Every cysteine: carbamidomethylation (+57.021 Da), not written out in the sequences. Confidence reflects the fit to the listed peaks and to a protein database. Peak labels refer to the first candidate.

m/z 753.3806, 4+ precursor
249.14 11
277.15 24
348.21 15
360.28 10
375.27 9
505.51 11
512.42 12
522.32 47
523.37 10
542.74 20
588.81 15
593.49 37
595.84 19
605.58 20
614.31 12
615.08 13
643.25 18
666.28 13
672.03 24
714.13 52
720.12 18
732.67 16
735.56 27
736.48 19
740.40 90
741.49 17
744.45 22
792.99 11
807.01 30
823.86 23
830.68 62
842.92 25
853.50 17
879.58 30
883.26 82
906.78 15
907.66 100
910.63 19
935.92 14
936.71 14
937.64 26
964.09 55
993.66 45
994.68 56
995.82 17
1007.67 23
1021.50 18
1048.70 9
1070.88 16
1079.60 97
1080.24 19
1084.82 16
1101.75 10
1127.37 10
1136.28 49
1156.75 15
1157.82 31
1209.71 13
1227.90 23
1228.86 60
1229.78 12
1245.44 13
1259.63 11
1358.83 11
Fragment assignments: 375.27 y3 +NNK, 522.32 y4 +F, 593.49 y5 +A, 740.40 y6 +F, 853.50 y7 +I, 910.63 y8 +G, 1084.82 y10 +SS, 842.92 b15++, 907.66 b16++ +E, 605.58 b16+++, 1007.67 b18++ +IS, 1079.60 b20++ +SG, 1136.28 b21++ +I, 1209.71 b22++ +F, 807.01 b22+++, 1245.44 b23++ +A, 830.68 b23+++, 879.58 b24+++ +F, 672.03 b12++ or b18+++, 523.37 y4 isotope, 741.49 y6 isotope
ID: IVEEKDATQAEKDINEISSGIFAFNNK
Confidence: 99%
Elemental formula: C131H208N34O47 | Calculated mass: 3009.4931 Da | Error: +0.1 ppm | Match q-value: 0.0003 | Protein's organism: Staphylococcus aureus | Residues the ladder does not order: I1-N15, N25-K27

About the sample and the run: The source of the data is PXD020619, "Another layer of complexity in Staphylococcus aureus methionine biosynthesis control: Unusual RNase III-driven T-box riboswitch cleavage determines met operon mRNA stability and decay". organism=Staphylococcus aureus subsp. aureus str. Newman. Recorded for this sample: strain: Newman; material: cells; medium: chemically defined medium without methionine; treatment: methionine addition after methionine deprivation; dose: 10 mM methionine. The protease used was trypsin. Low-resolution MS/MS; allow 0.5 m/z on fragment masses.